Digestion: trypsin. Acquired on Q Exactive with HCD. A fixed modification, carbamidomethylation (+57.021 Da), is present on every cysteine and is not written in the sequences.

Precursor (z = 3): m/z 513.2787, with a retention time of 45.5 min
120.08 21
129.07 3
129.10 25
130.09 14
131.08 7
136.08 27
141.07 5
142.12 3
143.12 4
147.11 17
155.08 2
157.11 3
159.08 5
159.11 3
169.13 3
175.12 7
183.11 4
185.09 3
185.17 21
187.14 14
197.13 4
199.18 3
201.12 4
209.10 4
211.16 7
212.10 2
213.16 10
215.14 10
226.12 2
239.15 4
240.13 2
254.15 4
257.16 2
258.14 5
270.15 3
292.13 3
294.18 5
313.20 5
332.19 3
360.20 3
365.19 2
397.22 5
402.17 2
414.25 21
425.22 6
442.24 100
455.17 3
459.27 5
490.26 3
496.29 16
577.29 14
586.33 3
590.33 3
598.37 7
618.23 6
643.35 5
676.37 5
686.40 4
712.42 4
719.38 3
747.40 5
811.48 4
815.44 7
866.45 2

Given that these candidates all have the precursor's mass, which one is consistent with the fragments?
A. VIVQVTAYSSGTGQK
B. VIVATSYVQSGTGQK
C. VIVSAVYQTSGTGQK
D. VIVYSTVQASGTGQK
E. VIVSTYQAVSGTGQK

(E)

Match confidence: firm, 99%
Fragment assignments:
129.10 → y1-H2O
130.09 → y1-NH3
136.08 → imm Y
147.11 → y1
185.17 → a2
213.16 → b2
257.16 → y2-H2O
258.14 → y2-NH3
332.19 → y3
490.26 → y5
577.29 → y6
676.37 → y7
747.40 → y8